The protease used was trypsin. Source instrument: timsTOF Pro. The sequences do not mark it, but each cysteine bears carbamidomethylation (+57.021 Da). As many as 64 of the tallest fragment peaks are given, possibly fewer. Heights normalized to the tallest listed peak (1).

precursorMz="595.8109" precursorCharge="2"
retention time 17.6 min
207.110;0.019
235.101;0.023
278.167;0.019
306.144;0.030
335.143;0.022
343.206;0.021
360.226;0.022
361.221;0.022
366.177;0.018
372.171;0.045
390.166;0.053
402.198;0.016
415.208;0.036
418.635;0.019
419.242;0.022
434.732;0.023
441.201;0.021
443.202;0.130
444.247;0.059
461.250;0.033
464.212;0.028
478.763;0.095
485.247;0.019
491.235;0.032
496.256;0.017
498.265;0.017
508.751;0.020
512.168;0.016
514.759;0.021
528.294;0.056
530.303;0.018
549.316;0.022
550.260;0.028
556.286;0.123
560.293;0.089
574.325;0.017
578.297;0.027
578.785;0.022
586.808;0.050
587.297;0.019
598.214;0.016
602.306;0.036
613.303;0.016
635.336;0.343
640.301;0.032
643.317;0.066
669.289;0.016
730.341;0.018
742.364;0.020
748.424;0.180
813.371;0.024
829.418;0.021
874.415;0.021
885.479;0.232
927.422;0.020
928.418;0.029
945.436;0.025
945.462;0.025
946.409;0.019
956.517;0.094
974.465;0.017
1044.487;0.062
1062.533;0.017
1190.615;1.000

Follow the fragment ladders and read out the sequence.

Since the precursor at m/z 595.8109 has charge 2+, its neutral mass is 1189.607 Da.

y ions read from the C-terminal end; the starting point is water plus a proton (19.018):
y? 360.226: +341.208 = a gap, left open
y? 635.336: +275.110 = perhaps F + Q, or M(+15.99) + Q (order unknown)
y? 748.424: +113.088 = L/I
y? 885.479: +137.055 = H
y? 956.517: +71.038 = A
Beyond the last y ion, up to the whole peptide (MH+): 234.10 = perhaps A + Y, or F + S, or H + P (order unknown)

b series | from N-terminus | start H+ (1.007):
b? 306.144: +305.137 = a gap, left open
b? 443.202: +137.058 = H
b? 556.286: +113.084 = L/I
b? 643.317: +87.031 = S
b? 730.341: +87.024 = S
b? 945.436: +215.095 = perhaps N + T, or Q + S (order unknown)
MH+ minus water minus the last b ion: 227.17 = perhaps K + V (order unknown)

Across the two ladders, b 730.341 to the complement of y 360.226: 101.05 = T
Across the two ladders, b 945.436 to the complement of y 360.226: 114.04 = N

Putting the steps together: [234.10 Da]AHLSSTN[227.17 Da]. This is not a full sequence. Any L could be I.

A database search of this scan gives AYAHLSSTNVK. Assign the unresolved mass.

- AY: calculated 234.100, observed 234.10
- VK: calculated 227.163, observed 227.17
The whole peptide comes to 1189.609 Da, against 1189.607 measured.

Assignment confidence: secure, 99%
Interpreted peaks: 360.226 [y3] | 635.336 [y6] | 748.424 [y7] | 885.479 [y8] | 956.517 [y9] | 478.763 [y9^2] | 560.293 [y10^2] | 306.144 [b3] | 443.202 [b4] | 556.286 [b5] | 643.317 [b6] | 730.341 [b7] | 945.436 [b9] | 444.247 [y4-17] | 530.303 [y5-18] | 434.732 [y8-17^2] | 927.422 [b9-18] | 928.418 [b9-17] | 464.212 [b9-18^2] | 207.110 [a2] | 415.208 [a4] | 528.294 [a5] | 586.808 [prec-18^2] | 587.297 [prec-17^2] | 1190.615 [prec] | 402.198 [internal STNV] | 485.247 [internal YAHL]